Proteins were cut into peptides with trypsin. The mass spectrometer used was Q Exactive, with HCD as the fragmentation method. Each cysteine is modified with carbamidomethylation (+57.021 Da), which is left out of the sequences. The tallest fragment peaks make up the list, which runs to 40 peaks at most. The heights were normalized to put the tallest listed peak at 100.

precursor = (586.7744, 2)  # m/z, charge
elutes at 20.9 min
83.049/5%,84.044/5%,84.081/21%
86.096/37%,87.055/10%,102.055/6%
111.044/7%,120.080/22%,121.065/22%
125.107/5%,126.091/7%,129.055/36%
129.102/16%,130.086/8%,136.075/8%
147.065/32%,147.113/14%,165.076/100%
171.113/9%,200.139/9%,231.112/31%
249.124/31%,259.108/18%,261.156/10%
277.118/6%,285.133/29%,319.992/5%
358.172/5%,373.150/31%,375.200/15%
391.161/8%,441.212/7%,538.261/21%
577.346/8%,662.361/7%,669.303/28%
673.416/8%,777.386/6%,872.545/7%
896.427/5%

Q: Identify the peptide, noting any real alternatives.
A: EFNIMYNNK, firm

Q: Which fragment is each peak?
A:
| m/z | ion |
|---|---|
| 84.044 | imm(E-H2O) |
| 84.081 | imm(K-NH3) |
| 86.096 | imm(L/I) |
| 87.055 | imm(N) |
| 102.055 | a1 |
| 120.080 | imm(F) |
| 129.102 | y1-H2O |
| 130.086 | y1-NH3 |
| 136.075 | imm(Y) |
| 147.113 | y1 |
| 249.124 | a2 |
| 259.108 | b2-H2O |
| 261.156 | y2 |
| 277.118 | b2 |
| 358.172 | y3-NH3 |
| 373.150 | b3-H2O |
| 375.200 | y3 |
| 391.161 | b3 |
| 538.261 | y4 |
| 669.303 | y5 |
| 896.427 | y7 |

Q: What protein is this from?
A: LRR receptor-like serine/threonine-protein kinase IOS1 (IOS1, Q9C8I6, Arabidopsis thaliana), residues 291 to 299 (other genes whose proteins hold it: 4).

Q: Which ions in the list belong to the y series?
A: y1, y2, y3, y4, y5 and y7.